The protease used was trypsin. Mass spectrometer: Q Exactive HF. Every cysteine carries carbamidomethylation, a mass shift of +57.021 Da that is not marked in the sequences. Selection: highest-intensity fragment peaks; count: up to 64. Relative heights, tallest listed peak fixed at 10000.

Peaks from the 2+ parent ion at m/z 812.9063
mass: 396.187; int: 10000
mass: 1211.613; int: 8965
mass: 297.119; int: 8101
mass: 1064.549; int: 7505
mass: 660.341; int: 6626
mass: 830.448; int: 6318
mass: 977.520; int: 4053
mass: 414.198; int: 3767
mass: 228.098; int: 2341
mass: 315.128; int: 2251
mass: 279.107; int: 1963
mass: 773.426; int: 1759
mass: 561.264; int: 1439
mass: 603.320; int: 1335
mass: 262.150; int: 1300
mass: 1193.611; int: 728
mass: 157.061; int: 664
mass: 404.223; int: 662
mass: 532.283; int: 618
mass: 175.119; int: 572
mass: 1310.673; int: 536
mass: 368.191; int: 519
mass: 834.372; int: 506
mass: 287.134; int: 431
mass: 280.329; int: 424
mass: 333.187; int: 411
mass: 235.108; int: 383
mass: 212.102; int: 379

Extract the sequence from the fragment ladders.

In neutral form, the 2+ precursor at m/z 812.9063 has a mass of 1623.798 Da.

y ions, from the C-terminus, starting at water plus a proton (19.018):
y1 175.119: +156.101 = R
y2 262.150: +87.031 = S
y3 333.187: +71.037 = A
y4 404.223: +71.036 = A
y5 532.283: +128.060 = Q
y6 603.320: +71.037 = A
y7 660.341: +57.021 = G
y8 773.426: +113.085 = L/I
y9 830.448: +57.022 = G
y10 977.520: +147.072 = F
y11 1064.549: +87.029 = S
y12 1211.613: +147.064 = F
y13 1310.673: +99.060 = V
Last y -> MH+ (whole peptide): 314.13 = possibly Q + W

We read the b series from the N-terminus, starting from a proton (1.007):
b1 157.061: +156.054 = Q with the terminal +27.99
b2 228.098: +71.037 = A
b3 315.128: +87.030 = S
b4 414.198: +99.070 = V
b5 561.264: +147.066 = F

Sequence matched: (+27.99)-QASVFSFGLGAQAASR (theoretical mass 1623.801 Da). Caveat: nothing in these steps tells L from I.

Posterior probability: 90%
What each peak is:
175.119: y(1)
262.150: y(2)
333.187: y(3)
404.223: y(4)
532.283: y(5)
603.320: y(6)
660.341: y(7)
773.426: y(8)
830.448: y(9)
977.520: y(10)
1064.549: y(11)
1211.613: y(12)
1310.673: y(13)
157.061: b(1)
228.098: b(2)
315.128: b(3)
414.198: b(4)
561.264: b(5)
1193.611: y(12)-H2O
297.119: b(3)-H2O
396.187: b(4)-H2O
834.372: b(8)-H2O
287.134: a(3)
235.108: int FS